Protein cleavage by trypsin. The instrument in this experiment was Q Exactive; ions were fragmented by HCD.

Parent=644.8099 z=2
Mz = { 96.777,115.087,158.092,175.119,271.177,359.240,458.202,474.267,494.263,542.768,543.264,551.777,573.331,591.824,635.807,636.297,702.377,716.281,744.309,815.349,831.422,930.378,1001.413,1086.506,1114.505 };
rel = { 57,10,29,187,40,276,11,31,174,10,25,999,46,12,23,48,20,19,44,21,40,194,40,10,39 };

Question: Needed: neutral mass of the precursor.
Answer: First m/z − 1.00728, then × 2: 1287.605 Da.

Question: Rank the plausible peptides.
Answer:
  ADDREEVDALR - confident

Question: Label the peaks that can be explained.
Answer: 158.092 (y1-NH3), 175.119 (y1), 271.177 (y2-NH3), 359.240 (y3), 458.202 (b4), 474.267 (y4), 494.263 (y8 2+), 542.768 (y9-H2O 2+), 543.264 (y9-NH3 2+), 551.777 (y9 2+), 573.331 (y5), 635.807 (prec-H2O 2+), 636.297 (prec-NH3 2+), 702.377 (y6), 716.281 (b6), 815.349 (b7), 831.422 (y7), 930.378 (b8), 1001.413 (b9), 1086.506 (a10), 1114.505 (b10)

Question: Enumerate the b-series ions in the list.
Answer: b4, b6, b7, b8, b9 and b10.